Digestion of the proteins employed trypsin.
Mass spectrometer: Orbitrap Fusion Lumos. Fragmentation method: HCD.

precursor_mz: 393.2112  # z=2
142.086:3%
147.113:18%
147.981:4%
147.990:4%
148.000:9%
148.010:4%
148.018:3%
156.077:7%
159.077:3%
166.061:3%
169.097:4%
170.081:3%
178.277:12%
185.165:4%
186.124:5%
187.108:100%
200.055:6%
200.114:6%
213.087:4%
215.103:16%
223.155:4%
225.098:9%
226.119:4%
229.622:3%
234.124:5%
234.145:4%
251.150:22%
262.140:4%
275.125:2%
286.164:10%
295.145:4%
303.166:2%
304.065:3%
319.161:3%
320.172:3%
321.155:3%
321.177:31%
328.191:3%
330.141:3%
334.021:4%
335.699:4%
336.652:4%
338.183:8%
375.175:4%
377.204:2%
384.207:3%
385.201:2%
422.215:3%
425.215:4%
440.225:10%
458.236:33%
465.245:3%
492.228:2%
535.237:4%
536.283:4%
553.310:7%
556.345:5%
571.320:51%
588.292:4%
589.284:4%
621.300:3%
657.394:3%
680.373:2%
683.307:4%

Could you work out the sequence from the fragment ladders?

The precursor at m/z 393.2112 with charge 2+ has a neutral mass of 784.408 Da.

y ladder (C-terminus first), start = water + proton (19.018):
y1 147.113: +128.095 = K
y2 234.145: +87.032 = S
y3 321.177: +87.032 = S
y4 458.236: +137.059 = H
y5 571.320: +113.084 = L/I
Intact peptide (MH+) less the final y ion: 214.10 = possibly D + V (order not shown)

The b series is read from the N-terminus and starts from a proton (1.007):
b2 215.103: +214.096 = possibly D + V (order not shown)
b4 465.245: +250.142 = possibly H + L/I (order not shown)
Subtracting water and the last b ion from MH+: 302.16 = a stretch of undetermined residues

Sequence with mass gaps: {214.096}LHSSK. L = Leu or Ile.

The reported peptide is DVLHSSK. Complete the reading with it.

Gap 214.096 -> DV (214.095)
The whole peptide comes to 784.408 Da, against 784.408 measured.

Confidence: 0.99
Peak labels: y1 = 147.113; y2 = 234.145; y3 = 321.177; y4 = 458.236; y4++ = 229.622; y5 = 571.320; y5++ = 286.164; y6++ = 335.699; b2 = 215.103; b4 = 465.245; y3-H2O = 303.166; y4-H2O = 440.225; y5-H2O = 553.310; b6-H2O = 621.300; a2 = 187.108; parent-H2O++ = 384.207; internal-LH-CO = 223.155; internal-HS = 225.098; internal-LH = 251.150; internal-LHS-H2O = 320.172; internal-LHS = 338.183; internal-LHSS = 425.215